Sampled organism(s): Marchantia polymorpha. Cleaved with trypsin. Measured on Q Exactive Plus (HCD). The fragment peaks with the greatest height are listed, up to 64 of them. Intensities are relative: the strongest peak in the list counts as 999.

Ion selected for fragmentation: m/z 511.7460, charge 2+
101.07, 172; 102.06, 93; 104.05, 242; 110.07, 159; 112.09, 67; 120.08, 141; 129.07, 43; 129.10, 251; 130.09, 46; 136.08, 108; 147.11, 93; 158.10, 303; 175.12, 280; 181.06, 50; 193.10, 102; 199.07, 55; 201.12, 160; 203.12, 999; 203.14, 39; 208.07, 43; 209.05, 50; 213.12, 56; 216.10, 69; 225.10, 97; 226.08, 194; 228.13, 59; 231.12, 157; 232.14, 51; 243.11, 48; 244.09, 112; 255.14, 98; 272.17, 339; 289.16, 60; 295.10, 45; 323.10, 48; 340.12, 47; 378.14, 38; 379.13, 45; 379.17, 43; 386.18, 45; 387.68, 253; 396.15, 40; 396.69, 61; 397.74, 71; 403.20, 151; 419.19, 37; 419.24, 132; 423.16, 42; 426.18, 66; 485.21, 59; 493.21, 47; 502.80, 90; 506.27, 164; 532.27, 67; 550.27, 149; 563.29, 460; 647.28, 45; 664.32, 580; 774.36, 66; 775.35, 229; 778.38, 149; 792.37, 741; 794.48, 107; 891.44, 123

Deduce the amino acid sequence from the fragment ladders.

The uncharged mass of the precursor at m/z 511.7460 (2+) is 1021.477 Da.

y fragments, read from the C-terminus, starting with one water and one proton (19.018):
y1 175.12: +156.10 = R
y2 289.16: +114.04 = N
y3 403.20: +114.04 = N
y4 550.27: +147.07 = F
y5 664.32: +114.05 = N
y6 792.37: +128.05 = Q
y7 891.44: +99.07 = V
Delta mass, final y ion to intact peptide (MH+): 131.04 = M

Peptide: MVQNFNNR | calculated mass: 1021.476 Da.

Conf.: 0.99
Peak assignments: 203.12: a(2) | 792.37: y(6) | 664.32: y(5) | 175.12: y(1) | 104.05: M immonium | 775.35: y(6)-NH3 | 101.07: Q immonium | 231.12: b(2) | 403.20: y(3) | 550.27: y(4) | 120.08: F immonium | 891.44: y(7) | 112.09: R-NH3 immonium | 396.69: y(6)^2+ | 289.16: y(2) | 228.13: internal VQ | 243.11: internal QN | 647.28: y(5)-NH3 | 386.18: y(3)-NH3